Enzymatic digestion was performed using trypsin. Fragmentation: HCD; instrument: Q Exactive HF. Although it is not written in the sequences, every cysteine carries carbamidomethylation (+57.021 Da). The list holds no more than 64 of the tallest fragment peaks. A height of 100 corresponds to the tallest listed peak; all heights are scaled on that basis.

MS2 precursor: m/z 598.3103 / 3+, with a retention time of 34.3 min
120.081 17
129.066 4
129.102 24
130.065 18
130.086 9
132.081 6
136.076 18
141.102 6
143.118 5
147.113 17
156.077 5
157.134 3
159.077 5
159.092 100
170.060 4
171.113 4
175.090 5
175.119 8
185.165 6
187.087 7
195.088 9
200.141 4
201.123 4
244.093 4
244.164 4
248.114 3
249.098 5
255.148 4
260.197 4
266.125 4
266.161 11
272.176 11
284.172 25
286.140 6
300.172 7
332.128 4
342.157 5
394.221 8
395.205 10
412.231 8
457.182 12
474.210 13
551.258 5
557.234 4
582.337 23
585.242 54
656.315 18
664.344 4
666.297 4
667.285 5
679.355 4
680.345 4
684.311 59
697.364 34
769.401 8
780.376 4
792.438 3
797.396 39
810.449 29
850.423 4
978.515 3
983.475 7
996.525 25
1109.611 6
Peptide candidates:
* HGFDQVLWLDGIQHK	99%
PTMs: none
Molecular formula: C83H121N23O22
Theoretical neutral mass: 1791.9057 Da
Precursor error: +1.9 ppm
Explained intensity: 79%
Residues whose order the peaks leave open: H1-G2, G11-I12
Peaks accounted for:
imm(W)	159.09
b6	684.31
b5	585.24
b7	797.40
y6	697.36
y7	810.45
y2	284.17
y8	996.53
y1-18	129.10
y5	582.34
a6	656.32
imm(F)	120.08
y1	147.11
b4	457.18
y2-18	266.16
int. LW-28	272.18
y3-17	395.21
b2	195.09
y1-17	130.09
y3	412.23
a7	769.40
y3-18	394.22
int. LW	300.17
b8	983.48
y9	1109.61
int. LDG	286.14
int. GI-28	143.12
b3	342.16
b6-17	667.29
y6-18	679.36
int. DQ	244.09
b7-17	780.38
int. GI	171.11
b6-18	666.30
int. QH	266.13
y7-18	792.44
y8-18	978.52